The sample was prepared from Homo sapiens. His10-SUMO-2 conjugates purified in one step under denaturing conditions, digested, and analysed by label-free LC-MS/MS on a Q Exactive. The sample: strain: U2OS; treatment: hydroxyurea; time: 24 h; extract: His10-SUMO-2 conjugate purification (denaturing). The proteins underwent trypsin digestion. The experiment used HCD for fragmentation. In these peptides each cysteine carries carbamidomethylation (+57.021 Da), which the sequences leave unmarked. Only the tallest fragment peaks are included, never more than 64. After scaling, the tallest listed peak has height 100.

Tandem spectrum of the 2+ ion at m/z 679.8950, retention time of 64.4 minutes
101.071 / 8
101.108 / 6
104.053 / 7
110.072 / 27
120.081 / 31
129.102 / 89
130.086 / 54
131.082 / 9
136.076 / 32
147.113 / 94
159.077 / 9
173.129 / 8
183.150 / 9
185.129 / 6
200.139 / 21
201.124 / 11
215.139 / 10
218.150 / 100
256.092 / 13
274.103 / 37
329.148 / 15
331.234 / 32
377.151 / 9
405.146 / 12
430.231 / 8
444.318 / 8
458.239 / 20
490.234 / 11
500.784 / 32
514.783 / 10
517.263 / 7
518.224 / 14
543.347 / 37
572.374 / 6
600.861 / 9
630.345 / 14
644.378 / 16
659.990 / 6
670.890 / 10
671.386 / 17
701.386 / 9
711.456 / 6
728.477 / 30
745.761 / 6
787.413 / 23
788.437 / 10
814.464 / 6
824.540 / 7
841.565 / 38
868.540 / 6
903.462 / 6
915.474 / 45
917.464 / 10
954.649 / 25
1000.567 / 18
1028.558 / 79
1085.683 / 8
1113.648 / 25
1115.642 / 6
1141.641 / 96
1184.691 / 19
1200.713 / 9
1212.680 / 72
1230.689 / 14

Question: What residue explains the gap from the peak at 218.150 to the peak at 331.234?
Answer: Measured gap 113.084 versus residue mass 113.084: a match to leucine or isoleucine (L/I).

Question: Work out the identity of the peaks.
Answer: y1 +K 147.113, y2 +A 218.150, y3 +L 331.234, y4 +L 444.318, y5 +Q 572.374, y6 +R 728.477, y7 +I 841.565, y8 +L 954.649, y9 +M 1085.683, y9++ 543.347, y10 +D 1200.713, y10++ 600.861, y11++ +S 644.378, b2 +AS 159.077, b3 +D 274.103, b4 +M 405.146, b5 +L 518.224, b7 +IR 787.413, b8 +Q 915.474, b8++ 458.239, b9 +L 1028.558, b9++ 514.783, b10 +L 1141.641, b11 +A 1212.680, y1-H2O 129.102, y1-NH3 130.086, y2-H2O 200.139, y2-NH3 201.124, y6-NH3 711.456, y7-NH3 824.540, b3-H2O 256.092, a2 131.082, a4 377.151, a5 490.234, a9 1000.567, a10 1113.648, a11 1184.691, parent-H2O++ 670.890, parent-NH3++ 671.386, LA internal 185.129, imm Q 101.071, imm K 101.108, imm M 104.053

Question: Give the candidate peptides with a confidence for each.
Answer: ASDMLIRQLLAK
Conf.: 0.99